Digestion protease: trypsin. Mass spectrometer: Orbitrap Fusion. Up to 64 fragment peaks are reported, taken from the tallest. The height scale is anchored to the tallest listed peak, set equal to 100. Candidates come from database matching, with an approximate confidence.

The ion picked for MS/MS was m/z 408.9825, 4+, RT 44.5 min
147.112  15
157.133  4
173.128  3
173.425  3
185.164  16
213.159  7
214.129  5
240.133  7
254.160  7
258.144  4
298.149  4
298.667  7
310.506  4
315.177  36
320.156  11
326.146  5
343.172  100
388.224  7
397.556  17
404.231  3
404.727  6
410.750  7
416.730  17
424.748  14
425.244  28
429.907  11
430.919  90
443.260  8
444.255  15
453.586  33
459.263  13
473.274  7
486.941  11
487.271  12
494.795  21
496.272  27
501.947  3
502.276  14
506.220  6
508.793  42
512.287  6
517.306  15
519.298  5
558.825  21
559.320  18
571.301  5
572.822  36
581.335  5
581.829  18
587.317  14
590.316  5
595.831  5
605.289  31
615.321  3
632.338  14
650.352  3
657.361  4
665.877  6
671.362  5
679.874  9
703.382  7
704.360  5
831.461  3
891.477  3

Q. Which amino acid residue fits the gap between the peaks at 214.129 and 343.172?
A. Delta = 129.043; match: glutamate (E) (residue mass 129.043).

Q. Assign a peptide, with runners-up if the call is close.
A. RGEPRPRPPFPAQK
Assignment confidence: confident

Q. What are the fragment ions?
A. 147.112 y1 +K | 443.260 y4 +PAQ | 519.298 y9^2 | 430.919 y11^3 +PR | 214.129 b2 +RG | 343.172 b3 +E | 298.667 b5^2 +PR | 425.244 b7^2 +PR | 595.831 b10^2 +PPF | 397.556 b10^3 | 429.907 b11^3 +P | 679.874 b12^2 +A | 453.586 b12^3 | 496.272 b13^3 +Q | 258.144 y2-NH3 | 326.146 b3-NH3 | 831.461 b7-H2O | 416.730 b7-NH3^2 | 587.317 b10-NH3^2 | 671.362 b12-NH3^2 | 315.177 a3 | 404.727 precursor-NH3^4 | 254.160 internal-PR

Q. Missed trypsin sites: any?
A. Missed sites: 1, after R1.

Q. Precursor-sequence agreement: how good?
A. The calculated value is m/z 408.9825, and the resulting error is 0.0 ppm.